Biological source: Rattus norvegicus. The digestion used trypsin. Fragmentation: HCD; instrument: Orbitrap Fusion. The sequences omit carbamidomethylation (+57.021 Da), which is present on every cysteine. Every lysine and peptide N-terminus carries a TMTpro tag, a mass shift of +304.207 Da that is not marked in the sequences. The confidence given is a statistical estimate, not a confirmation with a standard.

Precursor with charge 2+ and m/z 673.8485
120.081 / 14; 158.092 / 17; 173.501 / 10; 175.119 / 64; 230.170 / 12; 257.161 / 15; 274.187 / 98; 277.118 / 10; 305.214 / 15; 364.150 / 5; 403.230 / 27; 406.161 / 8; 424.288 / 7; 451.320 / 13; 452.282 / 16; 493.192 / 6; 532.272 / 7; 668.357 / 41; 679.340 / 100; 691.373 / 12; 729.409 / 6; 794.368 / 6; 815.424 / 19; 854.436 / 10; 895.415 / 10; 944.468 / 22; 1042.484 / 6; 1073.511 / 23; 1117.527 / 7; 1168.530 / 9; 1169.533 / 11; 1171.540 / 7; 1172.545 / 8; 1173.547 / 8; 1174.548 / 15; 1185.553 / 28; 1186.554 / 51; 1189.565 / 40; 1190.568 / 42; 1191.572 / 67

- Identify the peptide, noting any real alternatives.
  FTDFEEVR (confident, 99%)

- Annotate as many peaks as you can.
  {"imm. F": 120.08, "y1-NH3": 158.09, "y1": 175.12, "y2-NH3": 257.16, "y2": 274.19, "int FE": 277.12, "whole tag": 305.21, "int TDF": 364.15, "y3": 403.23, "int FEE": 406.16, "a1": 424.29, "b1": 452.28, "int TDFE": 493.19, "y4": 532.27, "b3": 668.36, "y5": 679.34, "y6": 794.37, "b4": 815.42, "y7": 895.42, "b5": 944.47, "b6": 1073.51}